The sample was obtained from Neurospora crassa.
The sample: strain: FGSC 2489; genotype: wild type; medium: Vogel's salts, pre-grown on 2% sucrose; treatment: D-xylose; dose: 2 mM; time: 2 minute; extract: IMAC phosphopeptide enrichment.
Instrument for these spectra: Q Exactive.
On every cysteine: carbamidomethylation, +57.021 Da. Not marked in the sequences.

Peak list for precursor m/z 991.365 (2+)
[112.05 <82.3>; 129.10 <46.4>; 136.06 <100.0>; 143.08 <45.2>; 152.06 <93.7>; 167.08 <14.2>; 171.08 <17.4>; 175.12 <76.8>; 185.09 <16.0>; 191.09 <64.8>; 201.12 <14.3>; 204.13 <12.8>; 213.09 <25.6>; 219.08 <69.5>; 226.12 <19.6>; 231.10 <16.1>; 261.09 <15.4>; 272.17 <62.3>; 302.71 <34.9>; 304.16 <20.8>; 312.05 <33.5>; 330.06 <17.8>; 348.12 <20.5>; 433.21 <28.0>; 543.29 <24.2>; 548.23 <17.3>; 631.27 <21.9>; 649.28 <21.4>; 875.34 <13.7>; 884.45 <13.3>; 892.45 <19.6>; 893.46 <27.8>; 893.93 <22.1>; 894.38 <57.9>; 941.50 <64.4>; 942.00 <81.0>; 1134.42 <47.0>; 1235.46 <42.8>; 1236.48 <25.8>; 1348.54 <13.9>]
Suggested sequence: SMETSLTGSDEDT[Phospho]DEER (prob. 70%); SMETSLTGS[Phospho]DEDTDEER (prob. 30%)
The site of the modification is ambiguous.
Peak identities under the best match:
| m/z | ion |
|---|---|
| 175.12 | y1 |
| 191.09 | a2 |
| 219.08 | b2 |
| 304.16 | y2 |
| 348.12 | b3 |
| 433.21 | y3 |
| 548.23 | y4 |
| 631.27 | b6-H2O |
| 875.34 | y7-H3PO4 |
| 894.38 | b9 |
| 1134.42 | y10-H3PO4 |
| 1235.46 | b12-H2O |
| 1236.48 | b12-H2O M+1 |
| 1348.54 | y12-H3PO4 |